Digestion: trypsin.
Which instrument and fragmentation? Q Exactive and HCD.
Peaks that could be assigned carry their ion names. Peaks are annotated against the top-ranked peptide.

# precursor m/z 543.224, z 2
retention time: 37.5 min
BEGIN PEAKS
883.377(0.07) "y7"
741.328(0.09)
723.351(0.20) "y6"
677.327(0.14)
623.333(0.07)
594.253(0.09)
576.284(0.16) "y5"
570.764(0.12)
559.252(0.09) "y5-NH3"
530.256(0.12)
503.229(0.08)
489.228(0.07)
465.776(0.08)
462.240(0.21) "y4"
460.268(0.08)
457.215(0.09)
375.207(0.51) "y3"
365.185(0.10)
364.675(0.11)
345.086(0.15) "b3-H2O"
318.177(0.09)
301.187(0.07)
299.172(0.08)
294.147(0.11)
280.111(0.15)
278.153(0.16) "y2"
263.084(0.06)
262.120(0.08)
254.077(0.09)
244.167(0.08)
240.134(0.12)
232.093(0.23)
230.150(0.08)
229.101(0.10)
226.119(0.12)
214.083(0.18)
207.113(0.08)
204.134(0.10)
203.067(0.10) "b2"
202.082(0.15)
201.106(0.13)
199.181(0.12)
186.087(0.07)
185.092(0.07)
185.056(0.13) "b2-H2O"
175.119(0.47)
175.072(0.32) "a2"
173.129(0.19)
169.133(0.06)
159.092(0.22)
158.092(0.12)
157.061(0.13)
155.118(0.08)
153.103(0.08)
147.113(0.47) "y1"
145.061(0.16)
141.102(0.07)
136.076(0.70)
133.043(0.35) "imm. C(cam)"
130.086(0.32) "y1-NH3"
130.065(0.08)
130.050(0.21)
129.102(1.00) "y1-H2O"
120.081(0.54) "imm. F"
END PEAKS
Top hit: DSC(+57.02)FNSPMK (confident)
Modified residues: carbamidomethylation on C3
Formula: C44H68N12O16S2
Theoretical neutral mass: 1084.4318 Da
Explained intensity: 44%
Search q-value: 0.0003